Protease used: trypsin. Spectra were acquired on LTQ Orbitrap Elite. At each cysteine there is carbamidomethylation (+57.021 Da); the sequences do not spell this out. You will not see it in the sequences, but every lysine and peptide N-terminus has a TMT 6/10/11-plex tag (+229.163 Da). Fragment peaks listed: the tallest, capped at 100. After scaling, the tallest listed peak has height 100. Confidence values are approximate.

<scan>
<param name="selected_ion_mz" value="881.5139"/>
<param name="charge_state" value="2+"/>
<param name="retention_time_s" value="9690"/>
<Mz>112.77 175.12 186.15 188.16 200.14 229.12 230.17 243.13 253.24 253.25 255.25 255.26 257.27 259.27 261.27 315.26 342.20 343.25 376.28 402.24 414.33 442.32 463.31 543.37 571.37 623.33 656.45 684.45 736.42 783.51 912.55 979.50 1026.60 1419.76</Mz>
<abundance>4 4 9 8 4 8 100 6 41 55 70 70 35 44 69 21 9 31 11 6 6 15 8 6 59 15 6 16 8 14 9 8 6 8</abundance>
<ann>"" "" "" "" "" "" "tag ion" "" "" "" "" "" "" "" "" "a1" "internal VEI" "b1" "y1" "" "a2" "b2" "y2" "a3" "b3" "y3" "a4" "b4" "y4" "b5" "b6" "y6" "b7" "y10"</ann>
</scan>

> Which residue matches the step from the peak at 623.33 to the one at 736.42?
The gap equals 113.09 and corresponds to leucine or isoleucine (L/I), which has a residue mass of 113.08.

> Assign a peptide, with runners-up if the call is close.
LVEIVENLCSK
Est. probability: 99%

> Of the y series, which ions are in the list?
y1, y2, y3, y4, y6 and y10.

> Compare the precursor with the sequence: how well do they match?
Calc. m/z 881.5129, error +1.2 ppm.